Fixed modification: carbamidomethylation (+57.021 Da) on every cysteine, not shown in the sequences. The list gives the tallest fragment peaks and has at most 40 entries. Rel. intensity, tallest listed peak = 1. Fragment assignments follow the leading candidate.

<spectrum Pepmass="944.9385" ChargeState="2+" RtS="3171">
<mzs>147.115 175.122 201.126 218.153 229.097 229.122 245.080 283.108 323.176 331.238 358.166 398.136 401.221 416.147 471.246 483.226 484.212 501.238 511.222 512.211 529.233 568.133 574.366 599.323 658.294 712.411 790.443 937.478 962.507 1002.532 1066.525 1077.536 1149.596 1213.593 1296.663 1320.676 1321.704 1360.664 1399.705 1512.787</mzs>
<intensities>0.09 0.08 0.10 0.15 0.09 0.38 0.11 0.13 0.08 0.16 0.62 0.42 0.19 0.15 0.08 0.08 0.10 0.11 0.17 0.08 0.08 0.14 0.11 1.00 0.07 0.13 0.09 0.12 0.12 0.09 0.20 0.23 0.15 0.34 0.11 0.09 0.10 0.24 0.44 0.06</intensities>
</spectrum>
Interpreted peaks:
mz,ion
147.115,y1
218.153,y2
331.238,y3
574.366,y6
790.443,y8
937.478,y9
1066.525,y10
1213.593,y11
1360.664,y12
416.147,b4
529.233,b5
201.126,y2-NH3
1149.596,y11-CH4SO
1296.663,y12-CH4SO
283.108,b3-H2O
398.136,b4-H2O
511.222,b5-H2O
512.211,b5-NH3
658.294,b6-H2O
501.238,a5
Rank 1: EGNDLFFEM(ox)TDSGVIAK - 0.90
Theoretical neutral mass: 1887.8560 Da
Backbone bonds with an ion: 10 of 16
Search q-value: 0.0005
Source protein: ATP synthase subunit beta (atpD, A0A2X0QPK8)
Protein's organism: Brochothrix thermosphacta
Neutral mass: 1887.862 Da
Order not fixed by the main ion series: E1-D4, T10-D11, S12-V14

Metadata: Conditions of this sample: material: bacterial cells; medium: meat simulation medium; time: exponential growth phase. Digest: trypsin. Fragmentation: HCD; instrument: Q Exactive HF-X.